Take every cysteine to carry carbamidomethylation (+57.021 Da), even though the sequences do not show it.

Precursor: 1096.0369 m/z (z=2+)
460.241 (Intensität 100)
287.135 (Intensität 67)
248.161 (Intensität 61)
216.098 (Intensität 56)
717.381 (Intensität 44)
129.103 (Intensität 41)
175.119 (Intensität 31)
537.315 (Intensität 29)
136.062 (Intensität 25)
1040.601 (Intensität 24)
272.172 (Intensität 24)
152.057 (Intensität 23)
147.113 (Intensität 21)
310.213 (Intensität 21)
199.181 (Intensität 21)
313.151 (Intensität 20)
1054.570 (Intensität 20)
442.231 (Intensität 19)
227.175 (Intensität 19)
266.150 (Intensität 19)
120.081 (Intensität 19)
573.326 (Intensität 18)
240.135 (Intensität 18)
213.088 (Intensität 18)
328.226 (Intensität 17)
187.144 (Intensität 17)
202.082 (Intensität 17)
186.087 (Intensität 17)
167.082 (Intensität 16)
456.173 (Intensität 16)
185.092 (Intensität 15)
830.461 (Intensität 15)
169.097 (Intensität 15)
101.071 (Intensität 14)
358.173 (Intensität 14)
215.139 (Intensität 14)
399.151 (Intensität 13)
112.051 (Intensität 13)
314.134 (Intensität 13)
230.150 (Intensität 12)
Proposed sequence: no confident match
Measured neutral mass: 2190.059 Da

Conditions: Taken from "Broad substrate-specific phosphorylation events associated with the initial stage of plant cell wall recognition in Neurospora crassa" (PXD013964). Sample organism: Neurospora crassa. Conditions of this sample: strain: FGSC 2489; genotype: wild type; medium: Vogel's salts, pre-grown on 2% sucrose; treatment: D-glucose; dose: 2 mM; time: 2 minute; extract: IMAC phosphopeptide enrichment. The instrument used was Q Exactive.